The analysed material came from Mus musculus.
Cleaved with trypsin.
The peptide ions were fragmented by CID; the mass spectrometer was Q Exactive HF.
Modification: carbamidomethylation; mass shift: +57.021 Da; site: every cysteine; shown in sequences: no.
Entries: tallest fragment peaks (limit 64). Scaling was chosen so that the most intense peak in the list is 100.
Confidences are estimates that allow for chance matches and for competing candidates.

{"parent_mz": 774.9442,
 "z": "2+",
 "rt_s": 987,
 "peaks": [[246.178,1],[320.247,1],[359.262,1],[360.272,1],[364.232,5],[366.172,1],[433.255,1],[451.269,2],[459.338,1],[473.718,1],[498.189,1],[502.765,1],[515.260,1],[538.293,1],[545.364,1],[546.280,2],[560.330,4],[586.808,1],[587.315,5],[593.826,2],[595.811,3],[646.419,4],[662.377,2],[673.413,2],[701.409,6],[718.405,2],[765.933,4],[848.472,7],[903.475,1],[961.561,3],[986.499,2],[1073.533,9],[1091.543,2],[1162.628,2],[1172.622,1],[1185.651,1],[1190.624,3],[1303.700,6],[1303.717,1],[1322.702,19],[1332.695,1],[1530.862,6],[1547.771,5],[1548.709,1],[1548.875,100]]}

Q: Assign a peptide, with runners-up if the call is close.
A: ILHSHISDTSVIVK
Match probability: 99%

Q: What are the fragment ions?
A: y2+ at 246.178, y3+ at 359.262, y5+ at 545.364, y6+ at 646.419, y8+ at 848.472, y9+ at 961.561, y11+ at 1185.651, y12+ at 1322.702, y13++ at 718.405, b3+ at 364.232, b4+ at 451.269, b6+ at 701.409, b8+ at 903.475, b9++ at 502.765, b10+ at 1091.543, b10++ at 546.280, b11+ at 1190.624, b11++ at 595.811, b12+ at 1303.700, b4-H2O+ at 433.255, b9-H2O+ at 986.499, b10-H2O+ at 1073.533, b11-H2O+ at 1172.622, b11-H2O++ at 586.808, a6+ at 673.413, a11+ at 1162.628, prec-H2O++ at 765.933, prec+ at 1548.875

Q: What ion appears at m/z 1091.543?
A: m/z 1091.543 is b10+: the first 10 residues (ILHSHISDTS), charge 1+.

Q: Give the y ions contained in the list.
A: y2, y3, y5, y6, y8, y9, y11, y12 and y13.